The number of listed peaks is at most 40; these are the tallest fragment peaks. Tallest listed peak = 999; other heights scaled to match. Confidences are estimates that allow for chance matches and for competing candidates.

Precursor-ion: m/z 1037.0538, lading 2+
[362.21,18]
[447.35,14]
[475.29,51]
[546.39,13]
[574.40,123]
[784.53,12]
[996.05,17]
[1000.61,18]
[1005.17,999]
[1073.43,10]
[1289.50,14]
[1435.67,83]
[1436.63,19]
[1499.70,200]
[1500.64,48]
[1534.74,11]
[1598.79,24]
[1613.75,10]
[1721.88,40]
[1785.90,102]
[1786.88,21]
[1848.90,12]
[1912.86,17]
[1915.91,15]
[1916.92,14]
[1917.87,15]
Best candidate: [+304.2071]-GLVPLSEM[+15.9949]FGYVGDLR [90%]
PTMs: a TMTpro tag on the N-terminus and oxidation on M8
Molecular formula: C88[13C]7H150N20[15N]2O27S
Species: Streptomyces formicae
Annotated peaks:
  1499.70 y13
  574.40 b3
  1785.90 b14
  475.29 b2
  1500.64 y13 13C
  1598.79 y14
  1786.88 b14 13C
  1000.61 b7
  362.21 b1
  447.35 a2
  546.39 a3
  784.53 b5
  1613.75 b12

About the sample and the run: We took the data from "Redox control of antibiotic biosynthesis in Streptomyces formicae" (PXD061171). Derived from Streptomyces formicae. Sample details: material: whole-cell biomass; medium: SFM agar; time: 5 days growth. Proteins were digested with trypsin. Recorded with CID fragmentation (instrument: Orbitrap Eclipse). Low-resolution MS/MS; allow 0.5 m/z on fragment masses.